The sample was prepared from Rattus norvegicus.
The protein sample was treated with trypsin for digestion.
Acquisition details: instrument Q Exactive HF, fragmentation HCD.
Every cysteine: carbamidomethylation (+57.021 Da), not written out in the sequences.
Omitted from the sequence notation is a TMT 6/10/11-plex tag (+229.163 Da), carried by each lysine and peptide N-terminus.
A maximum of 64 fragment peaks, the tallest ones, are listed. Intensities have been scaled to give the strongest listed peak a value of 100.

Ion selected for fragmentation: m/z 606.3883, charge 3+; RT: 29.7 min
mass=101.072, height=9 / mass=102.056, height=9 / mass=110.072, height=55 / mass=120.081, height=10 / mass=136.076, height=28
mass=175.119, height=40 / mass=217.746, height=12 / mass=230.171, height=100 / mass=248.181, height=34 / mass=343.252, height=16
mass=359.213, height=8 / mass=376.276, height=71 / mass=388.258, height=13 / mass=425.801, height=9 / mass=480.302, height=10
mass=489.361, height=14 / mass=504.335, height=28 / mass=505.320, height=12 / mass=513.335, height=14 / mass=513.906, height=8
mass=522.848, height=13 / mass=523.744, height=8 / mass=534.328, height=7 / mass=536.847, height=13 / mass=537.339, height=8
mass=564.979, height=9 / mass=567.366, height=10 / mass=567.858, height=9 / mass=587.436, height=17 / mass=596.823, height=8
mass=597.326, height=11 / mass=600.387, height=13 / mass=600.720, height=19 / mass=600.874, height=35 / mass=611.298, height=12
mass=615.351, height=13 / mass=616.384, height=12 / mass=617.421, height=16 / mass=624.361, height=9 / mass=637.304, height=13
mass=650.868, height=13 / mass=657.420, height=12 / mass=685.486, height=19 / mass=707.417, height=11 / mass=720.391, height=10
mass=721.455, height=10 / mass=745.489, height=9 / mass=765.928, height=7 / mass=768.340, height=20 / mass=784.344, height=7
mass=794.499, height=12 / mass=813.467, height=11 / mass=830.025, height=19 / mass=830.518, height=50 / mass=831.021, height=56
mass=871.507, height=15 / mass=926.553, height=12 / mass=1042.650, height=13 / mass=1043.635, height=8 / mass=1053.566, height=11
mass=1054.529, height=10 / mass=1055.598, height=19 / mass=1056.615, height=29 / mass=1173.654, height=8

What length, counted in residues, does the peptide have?
Its length is 10 residues.

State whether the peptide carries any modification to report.
No, none to report.

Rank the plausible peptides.
1. STKPSLQIQK | confident, 99%

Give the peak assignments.
101.072 (Q immonium); 230.171 (whole tag); 376.276 (y1); 388.258 (b3++); 480.302 (b5++); 504.335 (y2); 536.847 (b6++); 600.387 (p-H2O+++); 600.720 (p-NH3+++); 600.874 (b7++); 617.421 (y3); 657.420 (b8++); 721.455 (b9++); 745.489 (y4); 1042.650 (y7)

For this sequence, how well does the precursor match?
Compared with the calculated m/z (606.3870), the error amounts to +2.2 ppm.